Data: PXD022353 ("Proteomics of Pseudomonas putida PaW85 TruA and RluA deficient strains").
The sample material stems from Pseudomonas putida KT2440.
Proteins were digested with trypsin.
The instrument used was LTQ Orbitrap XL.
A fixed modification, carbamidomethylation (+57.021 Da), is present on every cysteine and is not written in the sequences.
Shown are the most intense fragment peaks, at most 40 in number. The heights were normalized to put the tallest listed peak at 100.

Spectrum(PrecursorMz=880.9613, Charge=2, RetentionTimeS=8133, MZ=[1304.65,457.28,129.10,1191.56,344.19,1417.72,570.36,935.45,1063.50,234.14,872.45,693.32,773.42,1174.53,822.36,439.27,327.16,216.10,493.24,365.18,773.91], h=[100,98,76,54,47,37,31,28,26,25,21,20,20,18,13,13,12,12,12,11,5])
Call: TNKIIQQLEAEQMSK
Confidence in the match: 0.50
Lower-ranked matches: TNKIIQQIEAEQMSK (0.50)
These differ only by I and L, which have the same mass.
Labelled peaks, taking the likeliest candidate:
129.10 → y1-H2O
216.10 → b2
234.14 → y2
327.16 → b3-NH3
344.19 → b3
365.18 → y3
439.27 → b4-H2O
457.28 → b4
493.24 → y4
570.36 → b5
693.32 → y6
773.42 → y13++
822.36 → y7
872.45 → precursor-NH3++
935.45 → y8
1063.50 → y9
1174.53 → y10-NH3
1191.56 → y10
1304.65 → y11
1417.72 → y12